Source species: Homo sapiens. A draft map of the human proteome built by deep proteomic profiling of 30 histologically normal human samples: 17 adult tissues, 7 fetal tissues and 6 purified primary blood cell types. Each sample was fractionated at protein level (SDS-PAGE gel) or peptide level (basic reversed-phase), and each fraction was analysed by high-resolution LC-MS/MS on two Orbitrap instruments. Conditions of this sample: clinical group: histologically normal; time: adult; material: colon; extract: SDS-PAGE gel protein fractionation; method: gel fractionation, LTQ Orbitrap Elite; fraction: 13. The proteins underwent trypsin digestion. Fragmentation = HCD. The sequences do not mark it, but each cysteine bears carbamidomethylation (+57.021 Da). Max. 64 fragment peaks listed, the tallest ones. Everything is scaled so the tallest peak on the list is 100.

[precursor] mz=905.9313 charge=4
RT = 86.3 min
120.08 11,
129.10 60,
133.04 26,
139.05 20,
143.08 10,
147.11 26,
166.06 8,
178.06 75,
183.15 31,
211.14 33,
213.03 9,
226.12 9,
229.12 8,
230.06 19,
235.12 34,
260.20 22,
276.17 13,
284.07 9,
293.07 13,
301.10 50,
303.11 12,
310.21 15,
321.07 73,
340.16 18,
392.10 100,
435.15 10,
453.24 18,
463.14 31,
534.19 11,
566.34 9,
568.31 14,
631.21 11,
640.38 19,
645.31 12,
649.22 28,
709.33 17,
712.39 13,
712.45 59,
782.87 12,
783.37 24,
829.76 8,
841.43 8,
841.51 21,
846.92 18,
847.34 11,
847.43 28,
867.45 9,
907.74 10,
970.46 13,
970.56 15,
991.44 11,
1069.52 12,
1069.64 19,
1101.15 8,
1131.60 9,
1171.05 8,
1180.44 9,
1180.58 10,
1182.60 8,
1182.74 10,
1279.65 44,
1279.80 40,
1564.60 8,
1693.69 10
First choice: CCAAADPHECYAK(ac)VFDEFKPLVEEPQNLIK
How sure: less likely
Other possibilities: CCAAADPHECYAKVFDEFK(ac)PLVEEPQNLIK (less likely)
The peaks do not settle the modification site.
Precursor neutral mass: 3619.696 Da
Fragment ions under the best match:
120.08 → imm(F)
129.10 → y1-H2O
133.04 → a1
147.11 → y1
260.20 → y2
293.07 → a2
303.11 → internal-CAA
310.21 → internal-PLV
321.07 → b2
340.16 → internal-PQN
392.10 → b3
453.24 → internal-PQNL
463.14 → b4